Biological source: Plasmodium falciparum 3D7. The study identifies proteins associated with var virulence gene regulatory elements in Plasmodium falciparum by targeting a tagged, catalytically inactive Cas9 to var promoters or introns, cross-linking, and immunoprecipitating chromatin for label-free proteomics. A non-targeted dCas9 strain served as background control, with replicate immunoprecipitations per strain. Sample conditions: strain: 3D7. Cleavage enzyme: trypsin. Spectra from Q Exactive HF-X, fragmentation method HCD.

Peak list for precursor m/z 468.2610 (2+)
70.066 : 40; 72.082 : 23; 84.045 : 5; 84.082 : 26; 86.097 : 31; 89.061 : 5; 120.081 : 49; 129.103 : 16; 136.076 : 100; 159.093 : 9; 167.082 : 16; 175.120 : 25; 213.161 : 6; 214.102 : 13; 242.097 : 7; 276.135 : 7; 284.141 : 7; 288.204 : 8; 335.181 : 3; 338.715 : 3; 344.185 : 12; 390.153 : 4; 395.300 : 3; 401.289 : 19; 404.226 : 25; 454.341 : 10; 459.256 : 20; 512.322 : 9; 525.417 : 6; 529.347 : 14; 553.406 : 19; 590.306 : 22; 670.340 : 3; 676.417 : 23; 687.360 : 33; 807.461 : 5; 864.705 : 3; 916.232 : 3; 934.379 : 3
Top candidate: QMFQLLR, probability 0.99
Modifications: none; Intensity explained: 35%; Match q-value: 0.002; Source protein: CCAAT-box DNA binding protein subunit B (PF3D7_0716300, Q8IBT7); Organism: Plasmodium falciparum
Matched peaks: y1 = 175.12, y2 = 288.20, y3 = 401.29, y4 = 529.35, y5 = 676.42, y5++ = 338.72, y6 = 807.46, y4-NH3 = 512.32, b2-H2O = 242.10, b3-NH3 = 390.15, p-H2O++ = 459.26, immonium Q-NH3 = 84.05, immonium L/I = 86.10, immonium F = 120.08